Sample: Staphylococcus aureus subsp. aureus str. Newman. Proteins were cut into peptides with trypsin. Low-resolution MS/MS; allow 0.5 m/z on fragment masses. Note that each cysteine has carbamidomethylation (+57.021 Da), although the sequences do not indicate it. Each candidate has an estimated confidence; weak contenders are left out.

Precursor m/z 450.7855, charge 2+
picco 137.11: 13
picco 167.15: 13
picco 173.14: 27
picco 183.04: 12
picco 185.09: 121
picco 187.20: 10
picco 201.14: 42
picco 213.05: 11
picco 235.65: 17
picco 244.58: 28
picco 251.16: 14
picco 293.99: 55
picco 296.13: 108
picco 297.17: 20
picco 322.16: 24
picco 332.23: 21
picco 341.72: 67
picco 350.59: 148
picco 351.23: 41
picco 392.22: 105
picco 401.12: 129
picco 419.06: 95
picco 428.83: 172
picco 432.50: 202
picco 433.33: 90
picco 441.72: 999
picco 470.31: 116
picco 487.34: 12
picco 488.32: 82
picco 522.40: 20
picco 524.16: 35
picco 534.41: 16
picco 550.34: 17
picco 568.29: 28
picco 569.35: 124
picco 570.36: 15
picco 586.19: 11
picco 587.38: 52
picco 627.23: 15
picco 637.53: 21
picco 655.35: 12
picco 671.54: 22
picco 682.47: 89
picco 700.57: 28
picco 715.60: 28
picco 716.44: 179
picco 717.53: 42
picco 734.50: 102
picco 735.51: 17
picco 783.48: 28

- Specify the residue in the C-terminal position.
  R, arginine.

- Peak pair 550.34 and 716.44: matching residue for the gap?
  It works out to 166.10, which fits arginine (R) with a heavy SILAC label (residue mass 166.11).

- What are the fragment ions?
  173.14  a2
185.09  y1
201.14  b2
296.13  b3-H2O
351.23  y2
392.22  y6-H2O++
401.12  y6++
441.72  parent-H2O++
470.31  y3-H2O
488.32  y3
550.34  b5
569.35  y4-H2O
587.38  y4
682.47  y5-H2O
700.57  y5
716.44  b6
717.53  b6 13C
783.48  y6-H2O

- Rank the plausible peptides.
  VTIVHR[Label:13C(6)15N(4)]R[Label:13C(6)15N(4)]
Estimated probability: 99%
Could also be: n/a

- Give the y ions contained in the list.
  y1, y2, y3, y4, y5 and y6.